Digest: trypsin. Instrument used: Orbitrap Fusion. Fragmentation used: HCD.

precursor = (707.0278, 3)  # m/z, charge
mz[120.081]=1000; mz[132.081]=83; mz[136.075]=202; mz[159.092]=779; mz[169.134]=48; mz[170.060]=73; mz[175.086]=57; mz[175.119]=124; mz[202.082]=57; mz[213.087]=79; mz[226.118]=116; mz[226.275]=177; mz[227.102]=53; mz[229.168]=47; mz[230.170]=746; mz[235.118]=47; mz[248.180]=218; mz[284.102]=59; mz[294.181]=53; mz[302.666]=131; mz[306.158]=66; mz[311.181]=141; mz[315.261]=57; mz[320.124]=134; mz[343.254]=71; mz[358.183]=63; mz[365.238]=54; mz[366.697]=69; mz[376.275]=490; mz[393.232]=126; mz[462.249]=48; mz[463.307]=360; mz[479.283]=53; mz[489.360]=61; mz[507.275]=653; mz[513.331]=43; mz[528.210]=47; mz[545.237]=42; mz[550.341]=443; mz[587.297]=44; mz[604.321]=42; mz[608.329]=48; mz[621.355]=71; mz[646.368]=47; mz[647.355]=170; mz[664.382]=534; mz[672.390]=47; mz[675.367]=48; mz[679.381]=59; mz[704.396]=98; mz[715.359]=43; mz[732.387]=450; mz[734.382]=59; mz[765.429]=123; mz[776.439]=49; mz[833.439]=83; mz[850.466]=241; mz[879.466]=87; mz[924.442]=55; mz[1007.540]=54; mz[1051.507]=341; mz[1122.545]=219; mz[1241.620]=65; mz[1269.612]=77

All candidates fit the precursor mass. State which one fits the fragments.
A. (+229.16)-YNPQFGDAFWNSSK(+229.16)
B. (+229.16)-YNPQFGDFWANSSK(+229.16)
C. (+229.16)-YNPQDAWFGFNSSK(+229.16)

Best fit: A

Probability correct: 99%
Fragment ions:
ion	m/z
F immonium	120.08
Y immonium	136.08
W immonium	159.09
int NS	202.08
int PQ	226.12
whole tag	230.17
int FGD	320.12
a1	365.24
y1	376.28
b1	393.23
y2	463.31
a2	479.28
b2	507.28
int PQFGD	545.24
y3	550.34
b3-NH3	587.30
b3	604.32
y4-H2O	646.37
y4-NH3	647.36
y4	664.38
a4	704.40
b4-NH3	715.36
b4	732.39
y5-NH3	833.44
y5	850.47
b5	879.47
b7	1051.51
b8	1122.55
a9	1241.62
b9	1269.61